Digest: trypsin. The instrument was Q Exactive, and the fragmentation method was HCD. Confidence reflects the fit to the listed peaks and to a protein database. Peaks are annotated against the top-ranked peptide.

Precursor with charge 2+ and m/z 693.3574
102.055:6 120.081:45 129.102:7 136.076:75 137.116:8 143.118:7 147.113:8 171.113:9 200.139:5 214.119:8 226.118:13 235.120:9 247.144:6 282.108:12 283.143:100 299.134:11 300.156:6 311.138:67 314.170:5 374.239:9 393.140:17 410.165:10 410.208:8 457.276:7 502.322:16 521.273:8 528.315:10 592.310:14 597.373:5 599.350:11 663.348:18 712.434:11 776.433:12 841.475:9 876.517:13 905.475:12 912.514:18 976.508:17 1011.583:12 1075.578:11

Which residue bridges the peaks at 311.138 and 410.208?
Gap of 99.070 observed, consistent with residue mass 99.068 for valine (V).

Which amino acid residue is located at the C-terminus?
K (lysine).

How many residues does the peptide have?
It contains 12 residues.

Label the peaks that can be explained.
y1 (147.11) | y3 (374.24) | y4 (521.27) | y5 (592.31) | y6 (663.35) | y7 (776.43) | y8 (905.48) | y9 (976.51) | y10 (1075.58) | b2 (311.14) | b3 (410.21) | y1-H2O (129.10) | y4-CH4SO (457.28) | y5-CH4SO (528.32) | y6-CH4SO (599.35) | y7-CH4SO (712.43) | y8-CH4SO (841.48) | y9-CH4SO (912.51) | y10-CH4SO (1011.58) | a2 (283.14) | int VA-CO (143.12) | int VA (171.11) | int FV (247.14) | int VAE (300.16) | int AEL (314.17) | immonium E (102.06) | immonium F (120.08) | immonium Y (136.08)

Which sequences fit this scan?
YFVAELAAM(ox)NIK (confidence 99%)

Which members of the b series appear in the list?
b2 and b3.

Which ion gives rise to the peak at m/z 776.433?
It is y7 at m/z 776.433: the last 7 residues (LAAMNIK), charge 1+.